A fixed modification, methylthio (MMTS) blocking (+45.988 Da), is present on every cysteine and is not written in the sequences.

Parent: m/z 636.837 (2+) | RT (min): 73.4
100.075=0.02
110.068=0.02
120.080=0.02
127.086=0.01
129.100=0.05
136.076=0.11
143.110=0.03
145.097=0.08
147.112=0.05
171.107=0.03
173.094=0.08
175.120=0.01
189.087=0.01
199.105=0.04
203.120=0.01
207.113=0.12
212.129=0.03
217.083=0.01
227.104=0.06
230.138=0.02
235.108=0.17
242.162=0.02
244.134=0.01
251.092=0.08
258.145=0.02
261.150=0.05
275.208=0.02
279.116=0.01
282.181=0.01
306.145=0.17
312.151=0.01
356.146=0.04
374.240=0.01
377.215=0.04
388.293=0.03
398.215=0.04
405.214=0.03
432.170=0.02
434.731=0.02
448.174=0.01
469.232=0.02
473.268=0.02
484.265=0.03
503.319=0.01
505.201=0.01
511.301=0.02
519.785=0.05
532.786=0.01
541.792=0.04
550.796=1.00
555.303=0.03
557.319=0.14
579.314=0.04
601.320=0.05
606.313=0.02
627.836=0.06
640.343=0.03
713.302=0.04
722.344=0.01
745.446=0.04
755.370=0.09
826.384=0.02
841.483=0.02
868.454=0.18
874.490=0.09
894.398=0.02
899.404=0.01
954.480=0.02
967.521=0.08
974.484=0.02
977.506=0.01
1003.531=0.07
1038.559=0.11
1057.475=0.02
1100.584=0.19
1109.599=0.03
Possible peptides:
1. YAAVLDELHNK, 90%
Elemental formula: C57H89N15O18; Calculated mass: 1271.6510 Da; Backbone bonds with an ion: 9 of 10; Source protein: EGF-like domain-containing protein (HPBE_LOCUS12017, A0A183FUV5); Protein positions: 229-239; Measured neutral mass: 1271.659 Da; Specificity: one end was not made by the enzyme; Order taken from the database: H9-N10
Peak labels: Imm-Y (136.076), y(1) (147.112), a(2) (207.113), b(2) (235.108), b(3) (306.145), y(3) (398.215), b(4) (405.214), y(7)++ (434.731), y(8)++ (484.265), y(4) (511.301), y(9)++ (519.785), y(10)++ (555.303), y(5) (640.343), y(6) (755.370), y(7) (868.454), y(8) (967.521), y(9) (1038.559), y(10) (1109.599)

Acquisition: The sample was sourced from Heligmosomoides polygyrus bakeri. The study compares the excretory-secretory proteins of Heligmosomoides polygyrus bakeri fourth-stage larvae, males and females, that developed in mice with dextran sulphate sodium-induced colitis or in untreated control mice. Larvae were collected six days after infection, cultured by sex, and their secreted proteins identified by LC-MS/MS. Sample details: material: excretory-secretory products; time: L4 stage (6 days post infection). Proteins were cut into peptides with trypsin. Spectrometer: LTQ Orbitrap Elite.